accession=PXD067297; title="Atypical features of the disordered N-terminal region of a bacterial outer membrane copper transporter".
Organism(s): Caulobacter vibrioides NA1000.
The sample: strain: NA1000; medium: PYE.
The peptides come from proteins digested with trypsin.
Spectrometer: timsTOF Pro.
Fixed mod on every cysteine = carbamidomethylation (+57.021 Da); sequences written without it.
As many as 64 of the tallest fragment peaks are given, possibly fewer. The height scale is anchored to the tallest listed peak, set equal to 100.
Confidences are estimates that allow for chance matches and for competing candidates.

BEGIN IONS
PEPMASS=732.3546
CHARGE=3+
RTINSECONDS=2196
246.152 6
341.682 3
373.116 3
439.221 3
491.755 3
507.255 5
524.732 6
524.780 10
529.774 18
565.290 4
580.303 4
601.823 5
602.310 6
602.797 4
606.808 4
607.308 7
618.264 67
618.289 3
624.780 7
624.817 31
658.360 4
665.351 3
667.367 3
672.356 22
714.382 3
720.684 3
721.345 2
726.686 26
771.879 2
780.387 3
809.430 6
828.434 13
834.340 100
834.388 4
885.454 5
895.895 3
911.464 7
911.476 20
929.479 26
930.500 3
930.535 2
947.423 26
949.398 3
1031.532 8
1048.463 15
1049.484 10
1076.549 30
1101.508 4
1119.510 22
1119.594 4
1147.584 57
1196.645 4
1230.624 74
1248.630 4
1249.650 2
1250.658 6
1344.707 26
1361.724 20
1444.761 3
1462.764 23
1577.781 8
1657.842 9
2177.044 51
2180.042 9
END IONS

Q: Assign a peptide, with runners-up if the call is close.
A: TFRPPTQTFATITDPCDAR, 99%

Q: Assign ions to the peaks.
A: 246.152 (y2) | 341.682 (b6-H2O²⁺) | 373.116 (internal-DPC) | 524.732 (y9²⁺) | 529.774 (b9-H2O²⁺) | 565.290 (b10-H2O²⁺) | 618.264 (y5) | 624.780 (y11-H2O²⁺) | 624.817 (b11²⁺) | 672.356 (b12-H2O²⁺) | 726.686 (p-NH3³⁺) | 780.387 (b14-H2O²⁺) | 828.434 (b7) | 834.340 (y7) | 911.476 (b8-H2O) | 929.479 (b8) | 947.423 (y8) | 1048.463 (y9) | 1076.549 (b9) | 1101.508 (y10-H2O) | 1119.510 (y10) | 1119.594 (a10) | 1147.584 (b10) | 1230.624 (b11-H2O) | 1248.630 (b11) | 1344.707 (b12-NH3) | 1361.724 (b12) | 1444.761 (b13-H2O) | 1462.764 (b13) | 1577.781 (b14) | 1657.842 (b15-NH3)